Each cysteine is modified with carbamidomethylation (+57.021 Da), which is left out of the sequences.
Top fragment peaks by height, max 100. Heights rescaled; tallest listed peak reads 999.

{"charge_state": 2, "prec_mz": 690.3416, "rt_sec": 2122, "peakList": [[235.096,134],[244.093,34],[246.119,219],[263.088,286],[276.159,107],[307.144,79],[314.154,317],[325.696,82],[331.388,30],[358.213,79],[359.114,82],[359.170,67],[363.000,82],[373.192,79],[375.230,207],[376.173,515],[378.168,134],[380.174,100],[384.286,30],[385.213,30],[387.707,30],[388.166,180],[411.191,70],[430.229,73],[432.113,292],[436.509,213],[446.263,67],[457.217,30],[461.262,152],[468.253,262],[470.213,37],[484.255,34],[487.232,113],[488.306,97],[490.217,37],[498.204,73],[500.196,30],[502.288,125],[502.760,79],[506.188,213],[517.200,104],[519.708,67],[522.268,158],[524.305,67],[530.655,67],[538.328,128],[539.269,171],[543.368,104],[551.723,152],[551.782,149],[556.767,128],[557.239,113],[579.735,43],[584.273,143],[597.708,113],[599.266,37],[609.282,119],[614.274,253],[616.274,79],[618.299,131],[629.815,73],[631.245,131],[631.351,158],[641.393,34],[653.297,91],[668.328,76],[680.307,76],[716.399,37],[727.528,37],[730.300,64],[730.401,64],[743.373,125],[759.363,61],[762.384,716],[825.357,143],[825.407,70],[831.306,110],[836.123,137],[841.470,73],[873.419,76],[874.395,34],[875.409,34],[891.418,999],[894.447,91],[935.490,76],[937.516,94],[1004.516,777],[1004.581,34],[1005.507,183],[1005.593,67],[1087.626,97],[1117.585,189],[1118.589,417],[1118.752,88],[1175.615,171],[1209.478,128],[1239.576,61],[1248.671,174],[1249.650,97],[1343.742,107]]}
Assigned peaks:
891.418: y7
1004.516: y8
762.384: y6
376.173: b3
263.088: b2
375.230: y3
1117.585: y9
388.166: int NCL
235.096: a2
618.299: b5
487.232: int NCLV
276.159: y2
488.306: y4
373.192: int CLV
502.760: y8++
873.419: y7-H2O
874.395: y7-NH3
Putative peptide: MMLLENCLVEK - 0.99
Mods: only the fixed ones
Molecular formula: C58H102N14O18S3
Error: +2.0 ppm
Neutral mass: 1378.669 Da
Residues whose order the peaks leave open: N6-C7, E10-K11

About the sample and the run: Species of origin: Ovis aries. The digestion used trypsin. Which instrument? timsTOF Pro.